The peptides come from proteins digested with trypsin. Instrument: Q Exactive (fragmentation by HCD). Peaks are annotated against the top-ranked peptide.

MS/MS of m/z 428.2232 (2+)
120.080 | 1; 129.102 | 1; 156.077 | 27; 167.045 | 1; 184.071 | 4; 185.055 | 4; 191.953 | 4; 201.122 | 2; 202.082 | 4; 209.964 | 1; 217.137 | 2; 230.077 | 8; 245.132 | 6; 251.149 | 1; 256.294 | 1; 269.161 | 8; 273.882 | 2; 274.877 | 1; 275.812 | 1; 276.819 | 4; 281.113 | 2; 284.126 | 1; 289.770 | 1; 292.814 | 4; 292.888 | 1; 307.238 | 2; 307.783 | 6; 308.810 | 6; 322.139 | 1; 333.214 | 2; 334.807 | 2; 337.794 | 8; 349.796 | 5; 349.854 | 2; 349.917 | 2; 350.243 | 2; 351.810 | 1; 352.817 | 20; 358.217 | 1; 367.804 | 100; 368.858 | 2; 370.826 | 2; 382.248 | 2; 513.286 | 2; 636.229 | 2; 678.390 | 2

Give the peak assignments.
156.077 = y1+ | 269.161 = y2+ | 382.248 = y3+ | 513.286 = y4+ | 230.077 = b2+ | 251.149 = y2-H2O+ | 202.082 = a2+

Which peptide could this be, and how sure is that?
NDIMLIH
Certainty: firm, 98%

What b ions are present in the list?
b2.

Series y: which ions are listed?
y1, y2, y3 and y4.

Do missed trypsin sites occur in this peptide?
It has none.